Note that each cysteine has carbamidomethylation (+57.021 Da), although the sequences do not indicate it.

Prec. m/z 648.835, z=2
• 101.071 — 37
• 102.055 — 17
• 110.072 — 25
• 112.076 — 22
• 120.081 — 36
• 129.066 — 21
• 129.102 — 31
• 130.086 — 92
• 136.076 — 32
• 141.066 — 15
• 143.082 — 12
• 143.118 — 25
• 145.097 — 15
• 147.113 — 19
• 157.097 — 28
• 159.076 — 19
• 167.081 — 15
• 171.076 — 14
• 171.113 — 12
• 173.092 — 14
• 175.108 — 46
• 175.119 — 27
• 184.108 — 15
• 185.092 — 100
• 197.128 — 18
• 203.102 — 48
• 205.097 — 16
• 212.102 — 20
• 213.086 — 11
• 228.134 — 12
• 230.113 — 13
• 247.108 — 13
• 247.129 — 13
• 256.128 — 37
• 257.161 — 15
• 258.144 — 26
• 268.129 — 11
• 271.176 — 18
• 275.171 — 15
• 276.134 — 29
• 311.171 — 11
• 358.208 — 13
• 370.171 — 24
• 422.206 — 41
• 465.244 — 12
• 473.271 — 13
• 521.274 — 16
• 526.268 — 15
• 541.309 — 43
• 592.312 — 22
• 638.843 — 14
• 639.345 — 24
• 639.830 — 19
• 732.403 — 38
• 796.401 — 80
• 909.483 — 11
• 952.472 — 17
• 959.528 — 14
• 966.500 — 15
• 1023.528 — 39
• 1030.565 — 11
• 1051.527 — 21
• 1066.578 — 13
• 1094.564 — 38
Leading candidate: TTAGGIGFAVM[Oxidation]QK 99%
Modifications: oxidation on M11
Calculated monoisotopic mass: 1295.6544 Da
Share of listed intensity explained: 68%
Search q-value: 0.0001
From protein: Calponin-homology (CH) domain-containing protein (Bma-cpn-3, A0A4E9FIT2)
Taxon: Brugia malayi
Measured neutral mass: 1295.655 Da
Residues whose order the peaks leave open: G7-F8
Fragment matches:
ion	m/z
y1	147.113
y2	275.171
y3	422.206
y4	521.274
y5	592.312
y7	796.401
y8	909.483
y9	966.500
y10	1023.528
y11	1094.564
b2	203.102
y1-H2O	129.102
y1-NH3	130.086
y2-H2O	257.161
y2-NH3	258.144
y3-CH4SO	358.208
y7-CH4SO	732.403
y10-CH4SO	959.528
y11-CH4SO	1030.565
b2-H2O	185.092
b3-H2O	256.128
b5-H2O	370.171
a2	175.108
parent-H2O(2+)	639.830
int AG	129.066
int GI-CO	143.118
int TA-CO	145.097
int GI	171.113
int TA	173.092
int GF	205.097
int TAG-H2O	212.102
int GGI	228.134
int TAG	230.113
int GFA	276.134
Q immonium	101.071
F immonium	120.081

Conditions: The analysed material came from Brugia malayi. Digestion of the proteins employed trypsin. Source instrument: Q Exactive.